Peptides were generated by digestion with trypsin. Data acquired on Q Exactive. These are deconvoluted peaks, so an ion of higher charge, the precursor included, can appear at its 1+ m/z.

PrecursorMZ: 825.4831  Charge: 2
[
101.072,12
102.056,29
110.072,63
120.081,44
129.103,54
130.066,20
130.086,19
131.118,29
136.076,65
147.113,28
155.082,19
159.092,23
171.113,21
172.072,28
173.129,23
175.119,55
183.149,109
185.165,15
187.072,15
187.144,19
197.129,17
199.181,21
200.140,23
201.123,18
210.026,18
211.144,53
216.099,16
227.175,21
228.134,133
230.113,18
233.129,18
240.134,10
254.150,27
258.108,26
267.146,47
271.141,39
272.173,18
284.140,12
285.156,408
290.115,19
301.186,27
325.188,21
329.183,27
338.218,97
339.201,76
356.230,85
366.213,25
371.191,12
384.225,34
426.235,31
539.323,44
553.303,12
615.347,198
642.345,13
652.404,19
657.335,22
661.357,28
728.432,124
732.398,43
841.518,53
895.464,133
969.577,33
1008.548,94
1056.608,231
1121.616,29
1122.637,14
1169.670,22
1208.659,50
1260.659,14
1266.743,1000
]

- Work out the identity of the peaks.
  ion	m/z
y(1)	175.119
y(5)	615.347
y(6)	728.432
y(7)	841.518
y(8)	969.577
y(9)	1056.608
y(11)	1266.743
b(2)	228.134
b(3)	285.156
b(4)	384.225
b(3)-H2O	267.146
b(4)-H2O	366.213
a(2)	200.140
a(4)	356.230
int(NG)	172.072
int(IS-CO)	173.129
int(PI-CO)	183.149
int(VP)	197.129
int(IL-CO)	199.181
int(IS)	201.123
int(PI)	211.144
int(SQ)	216.099
int(IL)	227.175
int(GVP)	254.150
int(NGV)	271.141
int(ISQ)	329.183
int(PISQ)	426.235
int(PISQI)	539.323
int(PISQIL)	652.404
imm(Q)	101.072
imm(E)	102.056

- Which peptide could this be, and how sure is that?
  INGVPISQILPETLR
Estimated confidence: 0.99

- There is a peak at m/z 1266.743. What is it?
  The ion y(11) accounts for m/z 1266.743: the last 11 residues (PISQILPETLR), charge 1+.